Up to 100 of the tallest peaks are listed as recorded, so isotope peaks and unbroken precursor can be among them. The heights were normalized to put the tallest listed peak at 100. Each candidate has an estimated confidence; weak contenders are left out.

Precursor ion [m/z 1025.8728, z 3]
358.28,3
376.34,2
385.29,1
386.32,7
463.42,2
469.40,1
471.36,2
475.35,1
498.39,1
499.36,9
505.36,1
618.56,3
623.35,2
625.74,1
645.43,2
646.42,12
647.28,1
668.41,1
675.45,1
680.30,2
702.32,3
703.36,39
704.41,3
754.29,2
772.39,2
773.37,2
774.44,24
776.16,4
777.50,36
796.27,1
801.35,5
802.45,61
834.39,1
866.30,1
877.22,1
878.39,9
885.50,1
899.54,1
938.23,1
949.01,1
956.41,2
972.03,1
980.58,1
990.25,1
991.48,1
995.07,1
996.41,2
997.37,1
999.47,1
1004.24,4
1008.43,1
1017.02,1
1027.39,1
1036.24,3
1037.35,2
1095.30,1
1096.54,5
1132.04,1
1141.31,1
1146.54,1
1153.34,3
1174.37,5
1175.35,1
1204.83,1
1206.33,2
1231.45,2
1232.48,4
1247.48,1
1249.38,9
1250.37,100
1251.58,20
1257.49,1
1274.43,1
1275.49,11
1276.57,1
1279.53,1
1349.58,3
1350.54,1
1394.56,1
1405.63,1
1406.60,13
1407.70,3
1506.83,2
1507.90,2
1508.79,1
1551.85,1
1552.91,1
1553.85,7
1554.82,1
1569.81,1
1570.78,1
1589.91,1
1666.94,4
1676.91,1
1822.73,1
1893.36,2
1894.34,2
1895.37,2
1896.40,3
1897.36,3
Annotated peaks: y16-H2O^2 = 1096.54, b13 = 1666.94, y1-H2O = 358.28
Possible sequences:
* [+229.1629]-VVHGEDAVPYSWPWQVSLQYEK[+229.1629] [0.90]
Modified residues: a TMT 6/10/11-plex tag on the N-terminus and a TMT 6/10/11-plex tag on K22
Mass error: +1.9 ppm
Intensity explained: 2%
Backbone bonds with an ion: 1 of 21
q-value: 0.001
From protein: Chymotrypsin-like elastase family member 3A (CELA3A, P09093)
Taxon: Homo sapiens
Precursor neutral mass: 3074.597 Da

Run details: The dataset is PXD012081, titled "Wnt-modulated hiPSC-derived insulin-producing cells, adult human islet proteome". In terms of species, the sample is from Homo sapiens. Conditions of this sample: run type: fraction series; material: hiPSC-derived pancreatic endocrine cells and adult pancreatic islets (mixed in TMT pool); extract: basic pH reversed-phase peptide fraction. Digested with trypsin. Note that the data were acquired on Orbitrap Fusion with CID fragmentation. Low-resolution MS/MS; allow 0.5 m/z on fragment masses.